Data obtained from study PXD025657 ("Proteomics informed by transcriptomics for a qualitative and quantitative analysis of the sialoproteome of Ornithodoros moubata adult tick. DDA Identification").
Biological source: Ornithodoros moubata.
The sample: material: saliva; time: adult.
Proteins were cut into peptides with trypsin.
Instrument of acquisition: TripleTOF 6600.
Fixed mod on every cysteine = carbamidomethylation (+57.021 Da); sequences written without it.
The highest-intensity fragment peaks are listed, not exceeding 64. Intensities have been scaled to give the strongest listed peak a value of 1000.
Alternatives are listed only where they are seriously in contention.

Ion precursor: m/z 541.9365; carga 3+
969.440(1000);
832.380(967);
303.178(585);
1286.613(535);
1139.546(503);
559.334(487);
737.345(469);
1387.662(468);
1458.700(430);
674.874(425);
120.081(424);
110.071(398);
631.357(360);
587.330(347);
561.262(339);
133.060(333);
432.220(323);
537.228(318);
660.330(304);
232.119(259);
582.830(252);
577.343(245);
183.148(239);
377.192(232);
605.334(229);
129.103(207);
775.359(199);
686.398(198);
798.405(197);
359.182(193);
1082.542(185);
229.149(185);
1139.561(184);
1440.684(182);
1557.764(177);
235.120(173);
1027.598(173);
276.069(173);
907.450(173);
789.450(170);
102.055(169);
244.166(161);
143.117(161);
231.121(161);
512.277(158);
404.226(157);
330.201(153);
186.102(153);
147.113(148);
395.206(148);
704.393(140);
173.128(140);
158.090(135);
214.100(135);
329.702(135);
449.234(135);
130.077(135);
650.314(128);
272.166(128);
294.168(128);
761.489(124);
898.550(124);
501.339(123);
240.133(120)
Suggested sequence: DCSPHEHFLILGAK
Match confidence: confident, 99%
Modified residues: only the fixed ones | Share of listed intensity explained: 19% | Cleavages seen: 8 of 13 | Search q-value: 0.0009 | Taxon: Ornithodoros moubata | Neutral mass: 1622.788 Da
What each peak is: 102.055 = imm. E; 110.071 = imm. H; 120.081 = imm. F; 129.103 = y1-H2O; 147.113 = y1; 276.069 = b2; 501.339 = y5; 582.830 = y10²⁺; 631.357 = y11²⁺; 674.874 = y12²⁺; 761.489 = y7; 898.550 = y8; 1027.598 = y9